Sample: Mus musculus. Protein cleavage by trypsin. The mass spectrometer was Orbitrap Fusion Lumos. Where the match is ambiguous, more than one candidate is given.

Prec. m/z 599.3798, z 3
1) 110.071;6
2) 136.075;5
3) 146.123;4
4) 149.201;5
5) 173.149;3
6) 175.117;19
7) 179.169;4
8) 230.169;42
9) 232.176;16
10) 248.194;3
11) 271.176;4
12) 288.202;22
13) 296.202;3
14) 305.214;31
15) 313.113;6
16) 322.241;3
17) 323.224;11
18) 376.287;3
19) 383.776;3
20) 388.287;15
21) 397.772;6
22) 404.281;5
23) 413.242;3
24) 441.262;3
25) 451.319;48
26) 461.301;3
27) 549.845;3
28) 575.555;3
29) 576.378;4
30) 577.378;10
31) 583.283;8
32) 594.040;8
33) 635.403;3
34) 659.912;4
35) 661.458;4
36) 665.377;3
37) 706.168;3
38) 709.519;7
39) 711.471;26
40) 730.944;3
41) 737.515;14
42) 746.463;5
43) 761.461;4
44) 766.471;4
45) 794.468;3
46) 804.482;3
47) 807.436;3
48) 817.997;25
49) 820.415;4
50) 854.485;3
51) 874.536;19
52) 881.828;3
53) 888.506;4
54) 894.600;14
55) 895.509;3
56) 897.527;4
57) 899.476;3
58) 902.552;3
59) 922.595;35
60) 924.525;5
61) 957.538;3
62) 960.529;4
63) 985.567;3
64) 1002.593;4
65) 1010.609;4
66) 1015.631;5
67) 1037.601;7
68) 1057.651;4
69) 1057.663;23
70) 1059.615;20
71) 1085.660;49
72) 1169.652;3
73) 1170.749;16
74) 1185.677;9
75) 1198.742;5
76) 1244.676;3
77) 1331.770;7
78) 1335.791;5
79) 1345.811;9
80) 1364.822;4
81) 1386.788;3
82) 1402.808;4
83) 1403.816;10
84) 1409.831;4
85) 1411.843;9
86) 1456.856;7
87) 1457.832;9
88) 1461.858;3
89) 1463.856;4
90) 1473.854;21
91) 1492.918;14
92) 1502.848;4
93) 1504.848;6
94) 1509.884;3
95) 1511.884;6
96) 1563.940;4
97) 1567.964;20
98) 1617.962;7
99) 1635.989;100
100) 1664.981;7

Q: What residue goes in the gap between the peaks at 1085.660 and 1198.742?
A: gap=113.082; residue=leucine or isoleucine (L/I); residue mass=113.084

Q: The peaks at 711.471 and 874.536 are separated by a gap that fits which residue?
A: The gap comes to 163.065. The residue that fits is tyrosine (Y), residue mass 163.063.

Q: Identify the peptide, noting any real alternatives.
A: [TMTpro]-K[TMTpro]GQYIFK[TMTpro] (prob. 99%)

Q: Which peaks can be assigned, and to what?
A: 136.075 imm(Y), 305.214 intact tag, 397.772 b2++, 451.319 y1+, 709.519 a1+, 711.471 y3+, 737.515 b1+, 874.536 y4+, 894.600 a3+, 922.595 b3+, 985.567 y5-NH3+, 1002.593 y5+, 1057.663 a4+, 1059.615 y6+, 1085.660 b4+, 1170.749 a5+, 1198.742 b5+, 1345.811 b6+

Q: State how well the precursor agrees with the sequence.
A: By calculation the m/z is 599.3799, which means an error of -0.1 ppm.

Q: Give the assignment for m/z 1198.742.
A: m/z 1198.742 represents b5+, namely the first 5 residues (KGQYI), charge 1+.

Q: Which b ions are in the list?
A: b1, b2, b3, b4, b5 and b6.

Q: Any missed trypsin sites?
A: Yes, 1; the enzyme did not cut after K1.